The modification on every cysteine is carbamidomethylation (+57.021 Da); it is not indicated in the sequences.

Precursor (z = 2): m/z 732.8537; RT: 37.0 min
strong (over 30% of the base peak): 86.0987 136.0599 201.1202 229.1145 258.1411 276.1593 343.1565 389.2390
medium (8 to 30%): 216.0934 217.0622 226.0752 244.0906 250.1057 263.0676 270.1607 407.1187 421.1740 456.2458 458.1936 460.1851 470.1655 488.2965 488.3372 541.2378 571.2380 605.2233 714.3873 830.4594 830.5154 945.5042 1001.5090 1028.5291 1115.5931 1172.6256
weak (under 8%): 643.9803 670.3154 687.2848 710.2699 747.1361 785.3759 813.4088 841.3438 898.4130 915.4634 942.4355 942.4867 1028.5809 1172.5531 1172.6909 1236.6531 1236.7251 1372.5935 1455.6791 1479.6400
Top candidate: DLGSM(ox)DVNEVIEK (almost certain, 99%)
Modifications: oxidation on M5; Monoisotopic mass: 1463.6814 Da; Error: +7.8 ppm; Intensity explained: 61%; Bonds covered: 6 of 12
Ions assigned: 201.1202 is a2; 389.2390 is y3; 229.1145 is b2; 258.1411 is a3; 343.1565 is int. VNE; 86.0987 is imm(L/I); 276.1593 is y2; 244.0906 is int. NE; 458.1936 is int. DVNE; 263.0676 is int. M(ox)D; 407.1187 is int. GSM(ox)D; 216.0934 is int. NE-28; 456.2458 is int. NEVI; 830.4594 is y7; 488.2965 is y4; 571.2380 is b6-64; 714.3873 is y6-17; 945.5042 is y8; 1028.5291 is y9-64; 813.4088 is y7-17; 1172.5531 is b11-17

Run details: The peptides result from digestion with trypsin.